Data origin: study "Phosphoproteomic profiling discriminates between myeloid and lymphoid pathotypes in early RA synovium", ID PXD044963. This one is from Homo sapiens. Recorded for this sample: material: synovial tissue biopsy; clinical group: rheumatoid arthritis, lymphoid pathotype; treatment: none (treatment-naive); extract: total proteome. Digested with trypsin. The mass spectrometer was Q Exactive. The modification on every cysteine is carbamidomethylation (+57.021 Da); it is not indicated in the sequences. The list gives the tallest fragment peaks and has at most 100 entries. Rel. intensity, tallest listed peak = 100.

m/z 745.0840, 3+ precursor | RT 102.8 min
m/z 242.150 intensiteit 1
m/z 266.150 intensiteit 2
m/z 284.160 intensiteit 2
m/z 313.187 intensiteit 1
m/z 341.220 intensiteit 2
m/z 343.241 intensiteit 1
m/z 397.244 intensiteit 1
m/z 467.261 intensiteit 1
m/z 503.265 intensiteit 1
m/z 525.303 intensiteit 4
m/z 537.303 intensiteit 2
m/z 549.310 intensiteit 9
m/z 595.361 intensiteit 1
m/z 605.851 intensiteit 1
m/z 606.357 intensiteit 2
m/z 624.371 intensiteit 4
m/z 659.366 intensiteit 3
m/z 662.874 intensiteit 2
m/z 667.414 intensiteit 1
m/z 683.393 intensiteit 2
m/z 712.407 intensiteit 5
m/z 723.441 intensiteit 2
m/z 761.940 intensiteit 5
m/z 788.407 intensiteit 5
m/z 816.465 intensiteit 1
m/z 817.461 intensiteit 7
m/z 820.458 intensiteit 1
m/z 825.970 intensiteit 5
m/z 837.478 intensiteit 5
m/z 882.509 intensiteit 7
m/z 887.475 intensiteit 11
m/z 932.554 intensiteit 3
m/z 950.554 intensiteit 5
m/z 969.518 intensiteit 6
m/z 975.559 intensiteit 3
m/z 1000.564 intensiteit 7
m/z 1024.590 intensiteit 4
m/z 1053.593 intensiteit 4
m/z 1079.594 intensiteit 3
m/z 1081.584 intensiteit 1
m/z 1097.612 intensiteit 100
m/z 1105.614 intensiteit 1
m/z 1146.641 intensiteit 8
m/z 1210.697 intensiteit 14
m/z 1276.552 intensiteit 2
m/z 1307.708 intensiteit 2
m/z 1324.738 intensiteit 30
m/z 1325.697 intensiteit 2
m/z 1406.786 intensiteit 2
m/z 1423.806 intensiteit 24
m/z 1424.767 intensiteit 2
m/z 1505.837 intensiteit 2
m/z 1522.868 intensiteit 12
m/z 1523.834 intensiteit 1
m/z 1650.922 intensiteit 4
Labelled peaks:
  503.265 y(4)
  659.366 y(5)
  788.407 y(6)
  887.475 y(7)
  1000.564 y(8)
  1097.612 y(9)
  549.310 y(9)^2
  1210.697 y(10)
  605.851 y(10)^2
  1324.738 y(11)
  662.874 y(11)^2
  1423.806 y(12)
  712.407 y(12)^2
  1522.868 y(13)
  761.940 y(13)^2
  1650.922 y(14)
  825.970 y(14)^2
  882.509 y(15)^2
  975.559 y(17)^2
  1079.594 y(9)-H2O
  1307.708 y(11)-NH3
  1406.786 y(12)-NH3
  1505.837 y(13)-NH3
  817.461 y(14)-NH3^2
  242.150 int LQ
  266.150 int PSV-H2O
  284.160 int PSV
  313.187 int VVN
  341.220 int VLQ
  397.244 int PSVL
  525.303 int PSVLQ
  624.371 int PSVLQV
  606.357 y(10)^2 iso1
Call: GQ[+0.9840]PSVLQVVNLPIVERPVCK (high, 85%)
PTMs: deamidation on Q2 | Formula: C99H169N27O29S | Cleavages seen: 13 of 19 | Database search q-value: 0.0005 | Measured neutral mass: 2232.230 Da | Order not shown by the fragments: G1-P3, S4-V5, P17-K20